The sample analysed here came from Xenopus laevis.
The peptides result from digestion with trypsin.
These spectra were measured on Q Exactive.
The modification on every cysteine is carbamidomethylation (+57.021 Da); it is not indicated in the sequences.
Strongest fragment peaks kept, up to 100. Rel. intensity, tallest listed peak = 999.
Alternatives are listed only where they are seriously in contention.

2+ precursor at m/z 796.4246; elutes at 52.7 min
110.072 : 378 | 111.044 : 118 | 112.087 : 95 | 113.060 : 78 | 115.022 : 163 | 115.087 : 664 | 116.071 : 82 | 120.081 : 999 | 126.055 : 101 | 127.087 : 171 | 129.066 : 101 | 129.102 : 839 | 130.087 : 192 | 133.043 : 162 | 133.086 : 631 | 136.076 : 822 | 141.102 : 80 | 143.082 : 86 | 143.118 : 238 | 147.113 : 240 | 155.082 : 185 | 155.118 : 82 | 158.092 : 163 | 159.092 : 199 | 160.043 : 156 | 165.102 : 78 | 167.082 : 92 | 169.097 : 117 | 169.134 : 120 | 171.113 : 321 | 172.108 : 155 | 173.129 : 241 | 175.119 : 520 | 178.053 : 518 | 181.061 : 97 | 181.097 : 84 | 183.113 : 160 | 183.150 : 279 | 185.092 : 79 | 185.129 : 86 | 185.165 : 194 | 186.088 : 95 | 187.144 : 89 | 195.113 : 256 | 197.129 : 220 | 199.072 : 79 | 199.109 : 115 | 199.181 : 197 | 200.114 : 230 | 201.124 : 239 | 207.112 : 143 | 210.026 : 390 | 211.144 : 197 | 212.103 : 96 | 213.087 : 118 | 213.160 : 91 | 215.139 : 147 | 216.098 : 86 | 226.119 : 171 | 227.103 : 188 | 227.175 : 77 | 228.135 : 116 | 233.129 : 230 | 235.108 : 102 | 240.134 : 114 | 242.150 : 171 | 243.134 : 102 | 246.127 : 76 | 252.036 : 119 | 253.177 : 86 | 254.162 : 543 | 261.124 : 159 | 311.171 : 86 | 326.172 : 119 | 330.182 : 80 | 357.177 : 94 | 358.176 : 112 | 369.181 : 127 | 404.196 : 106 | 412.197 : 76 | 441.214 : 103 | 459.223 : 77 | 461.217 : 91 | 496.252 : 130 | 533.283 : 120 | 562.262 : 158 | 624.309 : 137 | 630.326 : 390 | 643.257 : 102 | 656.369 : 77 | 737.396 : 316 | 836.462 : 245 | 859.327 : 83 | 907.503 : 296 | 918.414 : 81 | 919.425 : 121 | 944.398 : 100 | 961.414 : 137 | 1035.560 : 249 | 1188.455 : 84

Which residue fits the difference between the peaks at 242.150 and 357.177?
A residue mass of 115.027, that of aspartate (D), matches the observed gap of 115.027.

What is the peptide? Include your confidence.
VAADSLQAVIQSAYR (confidence 0.99)

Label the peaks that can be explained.
| m/z | ion |
|---|---|
| 136.076 | immonium Y |
| 175.119 | y1 |
| 171.113 | b2 |
| 737.396 | y6 |
| 907.503 | y8 |
| 1035.560 | y9 |
| 836.462 | y7 |
| 143.118 | a2 |
| 242.150 | b3 |
| 158.092 | y1-NH3 |
| 624.309 | y5 |
| 496.252 | y4 |
| 112.087 | immonium R-NH3 |
| 357.177 | b4 |